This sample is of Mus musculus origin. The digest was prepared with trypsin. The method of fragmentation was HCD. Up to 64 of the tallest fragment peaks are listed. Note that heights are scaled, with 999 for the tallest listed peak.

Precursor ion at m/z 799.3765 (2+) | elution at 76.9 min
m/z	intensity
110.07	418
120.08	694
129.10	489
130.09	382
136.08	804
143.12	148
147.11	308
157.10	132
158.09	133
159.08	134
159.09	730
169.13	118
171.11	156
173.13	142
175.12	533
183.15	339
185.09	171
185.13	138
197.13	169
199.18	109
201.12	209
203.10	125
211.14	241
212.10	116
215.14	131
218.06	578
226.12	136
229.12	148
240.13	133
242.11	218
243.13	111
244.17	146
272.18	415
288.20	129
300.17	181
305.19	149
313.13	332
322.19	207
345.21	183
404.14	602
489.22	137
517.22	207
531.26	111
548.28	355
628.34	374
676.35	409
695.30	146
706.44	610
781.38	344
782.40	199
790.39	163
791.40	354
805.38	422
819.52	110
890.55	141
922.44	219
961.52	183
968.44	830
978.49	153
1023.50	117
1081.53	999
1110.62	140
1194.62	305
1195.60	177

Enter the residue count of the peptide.
A total of 12 residues.

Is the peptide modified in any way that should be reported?
Yes, record carbamidomethylation on C2.

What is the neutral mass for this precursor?
1596.738 Da, from (m/z − 1.00728) × 2.

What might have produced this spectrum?
GC[+57.0215]WILYEQPEFR - 99%

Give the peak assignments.
imm(F) 120.08, imm(Y) 136.08, y1-NH3 158.09, imm(W) 159.09, y1 175.12, b2 218.06, QP internal 226.12, WI-CO internal 272.18, WI internal 300.17, y2 322.19, b3 404.14, a4 489.22, b4 517.22, y4-NH3 531.26, y4 548.28, y5 676.35, y6 805.38, y7 968.44, y8 1081.53, y9 1194.62

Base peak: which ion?
m/z 1081.53 is y8: the last 8 residues (LYEQPEFR), charge 1+.